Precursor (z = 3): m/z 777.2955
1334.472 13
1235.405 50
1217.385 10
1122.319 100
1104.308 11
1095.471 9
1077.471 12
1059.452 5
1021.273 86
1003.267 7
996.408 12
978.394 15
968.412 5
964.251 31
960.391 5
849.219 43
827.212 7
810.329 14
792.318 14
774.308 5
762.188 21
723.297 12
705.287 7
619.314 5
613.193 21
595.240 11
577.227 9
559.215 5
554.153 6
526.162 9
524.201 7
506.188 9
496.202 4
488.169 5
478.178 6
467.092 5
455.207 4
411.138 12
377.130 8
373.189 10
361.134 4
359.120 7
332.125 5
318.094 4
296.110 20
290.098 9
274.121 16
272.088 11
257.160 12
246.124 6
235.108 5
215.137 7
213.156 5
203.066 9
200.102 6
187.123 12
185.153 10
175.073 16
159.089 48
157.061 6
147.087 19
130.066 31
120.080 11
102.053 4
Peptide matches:
  SSDSFAQSWVITGDSC(+45.99)SDDC(+45.99)K (0.99)
Calculated monoisotopic mass: 2328.8643 Da | Error: +0.2 ppm | Share of listed intensity explained: 83% | Bond coverage: 18 of 20 | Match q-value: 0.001 | Protein match: Guanylate cyclase (EOD39_8564, A0A662YZ26) | Neutral mass: 2328.865 Da
Peaks accounted for:
296.110 y(2)
411.138 y(3)
526.162 y(4)
613.193 y(5)
762.188 y(6)
849.219 y(7)
964.251 y(8)
1021.273 y(9)
1122.319 y(10)
1235.405 y(11)
1334.472 y(12)
175.073 b(2)
290.098 b(3)
377.130 b(4)
524.201 b(5)
595.240 b(6)
723.297 b(7)
810.329 b(8)
996.408 b(9)
1095.471 b(10)
1003.267 y(9)-H2O
1104.308 y(10)-H2O
1217.385 y(11)-H2O
157.061 b(2)-H2O
272.088 b(3)-H2O
359.120 b(4)-H2O
506.188 b(5)-H2O
577.227 b(6)-H2O
705.287 b(7)-H2O
792.318 b(8)-H2O
978.394 b(9)-H2O
1077.471 b(10)-H2O
496.202 a(5)
968.412 a(9)
200.102 internal AQ
203.066 internal SD
235.108 internal SF
246.124 internal SW-CO
274.121 internal SW
318.094 internal SDD
361.134 internal TGDS
373.189 internal SWV
467.092 internal C(+45.99)SDD
120.080 Imm-F
159.089 Imm-W

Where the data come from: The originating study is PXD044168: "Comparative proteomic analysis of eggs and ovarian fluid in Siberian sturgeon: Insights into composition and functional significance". Source organism: Acipenser baerii. Comparative proteomic study of eggs and ovarian fluid collected from the same five hormonally stimulated Siberian sturgeon females in the spawning season. The aim was to characterise the protein composition of both materials and identify differentially abundant proteins and their functions. Proteins were digested with trypsin. Which instrument? Orbitrap Exploris 480.